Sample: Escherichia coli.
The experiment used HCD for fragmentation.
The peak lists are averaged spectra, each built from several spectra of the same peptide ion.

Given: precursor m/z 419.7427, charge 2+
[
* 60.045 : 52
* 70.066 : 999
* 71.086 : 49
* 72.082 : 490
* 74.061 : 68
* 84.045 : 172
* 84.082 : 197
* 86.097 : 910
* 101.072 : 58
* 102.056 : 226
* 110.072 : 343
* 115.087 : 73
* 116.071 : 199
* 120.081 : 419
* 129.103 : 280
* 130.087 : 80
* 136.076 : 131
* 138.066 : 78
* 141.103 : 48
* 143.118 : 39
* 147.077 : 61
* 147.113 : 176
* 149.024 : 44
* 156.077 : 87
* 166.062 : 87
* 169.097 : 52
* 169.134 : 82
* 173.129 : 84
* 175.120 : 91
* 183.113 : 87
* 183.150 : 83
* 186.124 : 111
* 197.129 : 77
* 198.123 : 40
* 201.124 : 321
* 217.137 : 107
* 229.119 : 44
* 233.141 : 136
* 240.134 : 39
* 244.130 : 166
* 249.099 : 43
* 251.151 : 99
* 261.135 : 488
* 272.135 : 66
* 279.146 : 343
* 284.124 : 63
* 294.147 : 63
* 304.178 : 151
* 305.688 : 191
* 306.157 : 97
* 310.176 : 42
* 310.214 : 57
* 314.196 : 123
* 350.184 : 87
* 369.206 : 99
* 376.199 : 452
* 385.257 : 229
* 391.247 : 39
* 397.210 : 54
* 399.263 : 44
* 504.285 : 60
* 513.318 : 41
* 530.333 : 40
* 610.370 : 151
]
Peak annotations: 70.07 (P immonium); 84.05 (Q-NH3 immonium); 86.10 (L/I immonium); 101.07 (Q immonium); 175.12 (y1); 201.12 (a2); 229.12 (b2); 305.69 (y5 2+); 385.26 (y3); 513.32 (y4); 610.37 (y5)
Ranked matches:
#1 DLPQPLR - high
Chemical formula: C37H63N11O11; Theoretical neutral mass: 837.4709 Da; Share of listed intensity explained: 32%; Stretches of unproven order: D1-L2, P5-L6